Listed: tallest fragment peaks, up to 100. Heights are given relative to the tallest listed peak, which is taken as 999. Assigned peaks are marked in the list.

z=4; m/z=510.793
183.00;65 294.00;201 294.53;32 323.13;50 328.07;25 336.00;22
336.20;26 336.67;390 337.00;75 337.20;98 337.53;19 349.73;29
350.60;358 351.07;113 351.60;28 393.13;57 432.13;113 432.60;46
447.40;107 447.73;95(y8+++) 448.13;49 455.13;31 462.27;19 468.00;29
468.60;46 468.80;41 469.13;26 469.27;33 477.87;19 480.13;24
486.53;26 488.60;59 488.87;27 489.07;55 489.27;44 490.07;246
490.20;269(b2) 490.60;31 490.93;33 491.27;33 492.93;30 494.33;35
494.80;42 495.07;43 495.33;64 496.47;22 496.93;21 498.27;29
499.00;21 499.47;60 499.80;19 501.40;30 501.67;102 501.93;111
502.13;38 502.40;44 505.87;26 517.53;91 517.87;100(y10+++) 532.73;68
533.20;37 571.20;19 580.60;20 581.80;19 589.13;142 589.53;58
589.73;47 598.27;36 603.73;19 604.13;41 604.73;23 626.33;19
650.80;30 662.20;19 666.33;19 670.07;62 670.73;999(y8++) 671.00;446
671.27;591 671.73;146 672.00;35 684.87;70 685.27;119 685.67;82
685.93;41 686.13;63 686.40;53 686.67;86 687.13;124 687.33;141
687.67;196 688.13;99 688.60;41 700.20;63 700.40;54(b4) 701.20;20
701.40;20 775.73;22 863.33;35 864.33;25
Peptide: (tmtpro)-GQPIYIQFSNHK(tmtpro)
Confidence: 0.90
Next best: nothing close
PTMs: a TMTpro tag on the N-terminus and a TMTpro tag on K12
Formula: C82[13C]14H148N20[15N]4O24
Monoisotopic mass: 2039.1449 Da
Explained intensity: 18%
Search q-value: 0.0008
From protein: Polypyrimidine tract-binding protein 1 (PTBP1, P26599)
Location: 123-134
Organism: Homo sapiens
Neutral mass: 2039.143 Da
Residues whose order the peaks leave open: G1-Q2, P3-I4, Y5-K12

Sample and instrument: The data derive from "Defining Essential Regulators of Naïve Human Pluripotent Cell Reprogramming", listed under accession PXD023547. The analysed material came from Homo sapiens. Recorded for this sample: material: pluripotent stem cell chromatin; extract: anti-PCGF3+5 chromatin immunoprecipitation (RIME). The proteins underwent trypsin digestion. How were the spectra acquired? On Orbitrap Fusion Lumos, using CID. Low-resolution MS/MS; allow 0.5 m/z on fragment masses.